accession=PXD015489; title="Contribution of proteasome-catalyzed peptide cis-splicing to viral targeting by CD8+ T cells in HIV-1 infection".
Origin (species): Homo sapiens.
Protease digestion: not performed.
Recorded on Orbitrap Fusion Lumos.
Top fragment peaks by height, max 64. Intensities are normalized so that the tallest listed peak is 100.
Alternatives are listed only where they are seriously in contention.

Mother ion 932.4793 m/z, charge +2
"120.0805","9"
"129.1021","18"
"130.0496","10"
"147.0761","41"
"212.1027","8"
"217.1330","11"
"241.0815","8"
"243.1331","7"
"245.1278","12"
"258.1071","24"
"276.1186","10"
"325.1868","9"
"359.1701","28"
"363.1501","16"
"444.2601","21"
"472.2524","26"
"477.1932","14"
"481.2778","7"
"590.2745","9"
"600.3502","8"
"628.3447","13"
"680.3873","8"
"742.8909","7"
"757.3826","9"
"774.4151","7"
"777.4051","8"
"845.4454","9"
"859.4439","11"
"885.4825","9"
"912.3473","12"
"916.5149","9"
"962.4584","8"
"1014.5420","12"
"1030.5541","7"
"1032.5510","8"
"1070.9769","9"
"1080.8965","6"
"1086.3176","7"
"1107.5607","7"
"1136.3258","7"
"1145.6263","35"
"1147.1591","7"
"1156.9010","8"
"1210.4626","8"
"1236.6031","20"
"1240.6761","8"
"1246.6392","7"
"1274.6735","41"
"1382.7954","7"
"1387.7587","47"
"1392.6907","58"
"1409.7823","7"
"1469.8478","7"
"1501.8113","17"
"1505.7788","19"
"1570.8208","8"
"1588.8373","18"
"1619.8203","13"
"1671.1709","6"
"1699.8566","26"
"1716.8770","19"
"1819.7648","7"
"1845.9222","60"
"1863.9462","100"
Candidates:
1. FPNIGVEKFLELNSEQ	firm, 99%
Chemical formula: C85H130N20O27
Calculated mass: 1862.9414 Da
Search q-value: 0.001
Protein: Disintegrin and metalloproteinase domain-containing protein 10 (ADAM10, O14672)
Organism: Homo sapiens
Measured neutral mass: 1862.944 Da
Peak annotations: 1863.9462: prec, 1392.6907: y12, 1387.7587: b12, 1274.6735: b11, 147.0761: y1, 1145.6263: b10, 359.1701: b3, 472.2524: b4, 1699.8566: b15-H2O, 258.1071: y2-H2O, 444.2601: a4, 1236.6031: y10, 1505.7788: y13, 1716.8770: y15, 1588.8373: b14, 1501.8113: b13, 363.1501: y3, 477.1932: y4, 1619.8203: y14, 628.3447: b6, 245.1278: b2, 1014.5420: b9-H2O, 859.4439: b15^2+, 217.1330: a2, 276.1186: y2, 130.0496: y1-NH3, 590.2745: y5, 120.0805: imm F, 757.3826: b7, 885.4825: b8, 325.1868: int(PNI), 212.1027: int(PN), 1032.5510: b9, 600.3502: a6, 1570.8208: b14-H2O, 481.2778: int(PNIGV), 742.8909: b13-NH3^2+, 1107.5607: y9, 243.1331: int(LE)